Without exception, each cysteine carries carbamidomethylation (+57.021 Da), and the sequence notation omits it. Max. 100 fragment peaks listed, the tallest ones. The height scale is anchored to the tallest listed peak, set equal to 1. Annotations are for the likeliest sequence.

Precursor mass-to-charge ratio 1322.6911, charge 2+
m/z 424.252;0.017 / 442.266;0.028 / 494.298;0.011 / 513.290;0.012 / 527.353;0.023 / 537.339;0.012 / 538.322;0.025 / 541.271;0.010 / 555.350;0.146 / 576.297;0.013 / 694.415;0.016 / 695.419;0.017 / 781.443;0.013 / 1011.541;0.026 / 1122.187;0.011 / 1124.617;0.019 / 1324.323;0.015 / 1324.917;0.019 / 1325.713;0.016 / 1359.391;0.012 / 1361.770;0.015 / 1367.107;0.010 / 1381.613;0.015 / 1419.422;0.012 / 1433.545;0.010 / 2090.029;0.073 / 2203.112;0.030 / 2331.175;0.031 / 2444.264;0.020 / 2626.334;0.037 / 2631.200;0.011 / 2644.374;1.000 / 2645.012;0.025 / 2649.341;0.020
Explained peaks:
494.30	y4
694.42	y6 +SI
2090.03	y19
2203.11	y20 +L
2331.18	y21 +Q
2444.26	y22 +L
442.27	b4
555.35	b5 +L
781.44	b7 +PE
1011.54	b9 +TE
1124.62	b10 +L
424.25	b4-H2O
537.34	b5-H2O
538.32	b5-NH3
527.35	a5
2644.37	prec
Peptide call: SILQLPETELGEYSLGGYSISFLK 90%
Modified residues: none
Theoretical neutral mass: 2643.3684 Da
Intensity explained: 84%
Bonds covered: 9 of 23
From protein: Ubiquitin-like protein 7 (Ubl7, Q91W67)
Organism: Mus musculus
Measured neutral mass: 2643.368 Da
Residues the ladder does not order: S1-I2, P6-E7, T8-E9, G11-Y18, S19-I20, S21-K24

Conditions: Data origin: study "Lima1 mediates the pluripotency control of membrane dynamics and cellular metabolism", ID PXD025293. The sample was taken from Mus musculus. The sample: treatment: proximity-dependent biotinylation of Lima1 interactors; extract: anti-biotin antibody enrichment of biotinylated peptides. The digesting enzyme was trypsin. Run on timsTOF Pro. Fragment peaks have been charge-reduced to 1+ wherever their charge could be determined.